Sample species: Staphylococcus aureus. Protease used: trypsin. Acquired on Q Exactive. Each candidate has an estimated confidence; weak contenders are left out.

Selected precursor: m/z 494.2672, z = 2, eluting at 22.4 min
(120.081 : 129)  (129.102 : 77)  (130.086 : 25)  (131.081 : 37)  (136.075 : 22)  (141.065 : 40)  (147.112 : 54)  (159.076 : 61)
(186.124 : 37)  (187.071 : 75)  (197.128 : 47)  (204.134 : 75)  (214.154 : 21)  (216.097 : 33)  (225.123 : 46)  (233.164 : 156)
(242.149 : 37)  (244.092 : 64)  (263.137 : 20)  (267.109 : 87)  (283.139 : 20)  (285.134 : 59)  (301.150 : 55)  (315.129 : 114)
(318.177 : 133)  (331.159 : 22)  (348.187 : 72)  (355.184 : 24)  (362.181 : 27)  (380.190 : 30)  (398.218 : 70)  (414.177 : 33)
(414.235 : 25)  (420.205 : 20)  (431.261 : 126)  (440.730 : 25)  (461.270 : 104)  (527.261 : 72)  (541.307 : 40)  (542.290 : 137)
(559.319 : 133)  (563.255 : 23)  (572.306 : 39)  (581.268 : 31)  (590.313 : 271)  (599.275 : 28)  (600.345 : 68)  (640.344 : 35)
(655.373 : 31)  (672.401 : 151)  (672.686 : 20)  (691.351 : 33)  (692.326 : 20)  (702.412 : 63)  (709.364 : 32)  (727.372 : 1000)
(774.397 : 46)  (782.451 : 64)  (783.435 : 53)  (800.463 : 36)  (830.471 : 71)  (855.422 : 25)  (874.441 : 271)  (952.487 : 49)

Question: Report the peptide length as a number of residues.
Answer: A total of 8 residues.

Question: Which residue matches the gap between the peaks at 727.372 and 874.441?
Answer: Gap 147.069: phenylalanine (F), residue mass 147.068.

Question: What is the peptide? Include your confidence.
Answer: LFHEINSK (prob. 98%)

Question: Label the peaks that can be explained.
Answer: 120.081 [Imm-F], 129.102 [y1-18], 130.086 [y1-17], 147.112 [y1], 233.164 [a2], 267.109 [internal HE], 285.134 [internal FH], 331.159 [y3-17], 348.187 [y3], 355.184 [y6-18(2+)], 362.181 [internal HEI-18], 380.190 [internal HEI], 398.218 [b3], 414.177 [internal FHE], 461.270 [y4], 527.261 [b4], 572.306 [y5-18], 590.313 [y5], 640.344 [b5], 709.364 [y6-18], 727.372 [y6], 874.441 [y7]
Probable co-eluting peptide: ADQIQINGK/2 at m/z 493.77, with 187.071 [b2], 204.134 [y2], 315.129 [b3], 318.177 [y3], 431.261 [y4], 559.319 [y5], 672.401 [y6], 800.463 [y7]